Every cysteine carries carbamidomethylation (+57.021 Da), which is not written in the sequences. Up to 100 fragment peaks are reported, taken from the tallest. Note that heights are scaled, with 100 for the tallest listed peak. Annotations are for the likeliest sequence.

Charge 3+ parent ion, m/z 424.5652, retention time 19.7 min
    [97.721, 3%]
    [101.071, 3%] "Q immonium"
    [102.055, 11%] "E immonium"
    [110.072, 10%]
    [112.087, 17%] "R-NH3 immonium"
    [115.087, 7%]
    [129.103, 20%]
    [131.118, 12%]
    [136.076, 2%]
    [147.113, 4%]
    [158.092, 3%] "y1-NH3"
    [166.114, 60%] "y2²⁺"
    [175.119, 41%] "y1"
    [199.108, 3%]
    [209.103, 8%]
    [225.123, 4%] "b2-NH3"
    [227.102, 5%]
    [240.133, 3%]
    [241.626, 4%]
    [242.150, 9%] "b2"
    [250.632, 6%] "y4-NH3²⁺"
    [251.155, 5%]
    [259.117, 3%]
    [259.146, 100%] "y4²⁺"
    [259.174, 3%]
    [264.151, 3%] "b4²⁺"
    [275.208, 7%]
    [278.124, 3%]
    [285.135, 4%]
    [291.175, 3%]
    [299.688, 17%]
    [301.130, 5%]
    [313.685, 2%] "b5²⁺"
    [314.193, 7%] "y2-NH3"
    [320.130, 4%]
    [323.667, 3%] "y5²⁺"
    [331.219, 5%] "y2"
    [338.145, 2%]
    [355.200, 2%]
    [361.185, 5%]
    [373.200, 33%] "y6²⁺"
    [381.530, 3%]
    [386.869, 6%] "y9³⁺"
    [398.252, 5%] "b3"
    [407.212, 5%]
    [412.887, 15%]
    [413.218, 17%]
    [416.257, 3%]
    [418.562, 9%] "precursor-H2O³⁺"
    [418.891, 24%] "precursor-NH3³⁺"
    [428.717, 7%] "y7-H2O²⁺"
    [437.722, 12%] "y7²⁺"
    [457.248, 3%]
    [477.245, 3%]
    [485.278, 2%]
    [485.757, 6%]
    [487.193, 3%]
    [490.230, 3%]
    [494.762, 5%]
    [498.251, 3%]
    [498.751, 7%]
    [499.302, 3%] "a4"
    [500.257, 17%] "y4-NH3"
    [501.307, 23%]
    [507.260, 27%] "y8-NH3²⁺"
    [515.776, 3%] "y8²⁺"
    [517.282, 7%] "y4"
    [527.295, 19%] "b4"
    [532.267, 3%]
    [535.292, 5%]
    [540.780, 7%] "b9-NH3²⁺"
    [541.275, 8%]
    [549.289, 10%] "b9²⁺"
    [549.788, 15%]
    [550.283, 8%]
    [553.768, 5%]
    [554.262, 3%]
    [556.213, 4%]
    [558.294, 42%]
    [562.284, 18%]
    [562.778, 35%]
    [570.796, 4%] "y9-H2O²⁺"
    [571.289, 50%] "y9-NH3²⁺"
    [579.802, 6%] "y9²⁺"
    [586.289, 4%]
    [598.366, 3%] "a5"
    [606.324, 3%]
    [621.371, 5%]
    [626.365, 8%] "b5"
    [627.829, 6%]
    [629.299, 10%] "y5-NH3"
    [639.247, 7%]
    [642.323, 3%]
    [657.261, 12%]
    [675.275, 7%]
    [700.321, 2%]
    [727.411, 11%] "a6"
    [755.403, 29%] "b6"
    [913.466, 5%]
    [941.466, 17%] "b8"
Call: LQREVEGERR
Match probability: 0.99
Close rivals: none
Modified residues: none | Share of listed intensity explained: 58% | Bond coverage: 8 of 9 | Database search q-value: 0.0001 | Neutral mass: 1270.674 Da | Order taken from the database: G7-E8

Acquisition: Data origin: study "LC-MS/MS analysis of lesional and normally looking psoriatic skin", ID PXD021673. Sample from Homo sapiens. Sample conditions: material: healthy skin; clinical group: healthy volunteer. Enzyme used for proteolysis: trypsin. Fragmentation: HCD; instrument: Q Exactive.